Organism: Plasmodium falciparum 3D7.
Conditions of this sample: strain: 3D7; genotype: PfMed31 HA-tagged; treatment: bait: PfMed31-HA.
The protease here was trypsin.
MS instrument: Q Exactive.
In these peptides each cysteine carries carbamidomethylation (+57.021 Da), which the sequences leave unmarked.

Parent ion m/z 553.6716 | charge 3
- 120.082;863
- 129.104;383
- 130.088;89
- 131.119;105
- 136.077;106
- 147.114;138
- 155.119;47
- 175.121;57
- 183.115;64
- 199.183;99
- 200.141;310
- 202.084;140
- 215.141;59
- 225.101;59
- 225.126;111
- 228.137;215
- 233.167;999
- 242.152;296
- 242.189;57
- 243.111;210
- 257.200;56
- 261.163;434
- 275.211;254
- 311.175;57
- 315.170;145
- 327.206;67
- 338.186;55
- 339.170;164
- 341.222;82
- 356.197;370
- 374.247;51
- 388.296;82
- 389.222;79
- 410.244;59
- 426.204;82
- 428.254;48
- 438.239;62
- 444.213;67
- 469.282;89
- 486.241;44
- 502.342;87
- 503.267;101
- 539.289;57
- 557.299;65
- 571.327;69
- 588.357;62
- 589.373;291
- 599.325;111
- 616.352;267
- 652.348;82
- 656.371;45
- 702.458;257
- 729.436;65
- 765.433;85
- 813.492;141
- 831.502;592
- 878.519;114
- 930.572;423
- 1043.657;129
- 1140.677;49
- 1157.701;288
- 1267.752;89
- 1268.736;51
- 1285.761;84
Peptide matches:
- IFIQNLVELSNIKK: 90%
Chemical formula: C77H131N19O21 | Error: +9.8 ppm | Intensity explained: 82% | Protein: Deoxyribodipyrimidine photo-lyase (PF3D7_0513600, Q8I0W8) | Organism: Plasmodium falciparum | Residues the ladder does not order: I1-F2
Peak identities:
120.082,immonium F
129.104,y1-H2O
130.088,y1-NH3
147.114,y1
200.141,int(NL-CO)
202.084,int(SN)
228.137,int(NL)
233.167,a2
242.152,int(IQ)
242.189,int(IK)
243.111,int(QN)
257.200,y2-H2O
261.163,b2
275.211,y2
315.170,int(LSN)
327.206,int(NLV)
356.197,int(IQN)
374.247,b3
388.296,y3
389.222,int(FIQ)
428.254,int(LSNI)
444.213,int(ELSN)
469.282,int(IQNL)
502.342,y4
503.267,int(FIQN)
588.357,a5
589.373,y5
599.325,b5-NH3
616.352,b5
702.458,y6
729.436,b6
813.492,y7-H2O
831.502,y7
930.572,y8
1043.657,y9
1140.677,y10-NH3
1157.701,y10
1267.752,y11-H2O
1268.736,y11-NH3
1285.761,y11